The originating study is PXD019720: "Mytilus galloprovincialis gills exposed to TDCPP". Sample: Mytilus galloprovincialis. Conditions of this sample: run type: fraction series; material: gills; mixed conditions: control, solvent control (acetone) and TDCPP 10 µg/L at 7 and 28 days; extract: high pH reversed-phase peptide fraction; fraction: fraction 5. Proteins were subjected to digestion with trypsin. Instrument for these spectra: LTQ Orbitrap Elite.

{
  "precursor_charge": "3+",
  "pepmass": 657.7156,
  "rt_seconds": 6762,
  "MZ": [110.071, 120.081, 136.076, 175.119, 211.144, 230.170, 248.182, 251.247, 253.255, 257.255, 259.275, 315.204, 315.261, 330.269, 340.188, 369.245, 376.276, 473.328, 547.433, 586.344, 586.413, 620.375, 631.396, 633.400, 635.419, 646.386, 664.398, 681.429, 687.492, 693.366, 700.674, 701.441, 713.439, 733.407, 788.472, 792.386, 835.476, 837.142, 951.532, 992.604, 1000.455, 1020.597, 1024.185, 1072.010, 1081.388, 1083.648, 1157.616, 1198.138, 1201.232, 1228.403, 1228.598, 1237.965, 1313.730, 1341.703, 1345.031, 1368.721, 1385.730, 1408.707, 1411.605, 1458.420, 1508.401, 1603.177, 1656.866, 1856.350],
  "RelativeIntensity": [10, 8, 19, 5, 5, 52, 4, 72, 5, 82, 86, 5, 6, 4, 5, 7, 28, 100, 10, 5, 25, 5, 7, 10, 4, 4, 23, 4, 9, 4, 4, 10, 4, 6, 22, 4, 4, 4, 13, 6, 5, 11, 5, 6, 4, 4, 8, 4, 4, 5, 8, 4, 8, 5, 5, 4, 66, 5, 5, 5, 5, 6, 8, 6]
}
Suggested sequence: (tmt)-RPPTPLEYSDLPK(tmt) (confidence 0.99)
Elemental formula: C85[13C]8H149N19[15N]2O25
Theoretical neutral mass: 1970.1243 Da
Explained intensity: 44%
Backbone bonds with an ion: 7 of 12
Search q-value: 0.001
Organism: Mytilus galloprovincialis
Measured neutral mass: 1970.125 Da
Peak assignments:
imm(Y)	136.076
whole tag	230.170
PLE internal	340.188
y1	376.276
y2	473.328
y3	586.413
b4-NH3	664.398
b4	681.429
b10²⁺	693.366
y4	701.441
y5	788.472
y6	951.532
a7	992.604
b7	1020.597
b10	1385.730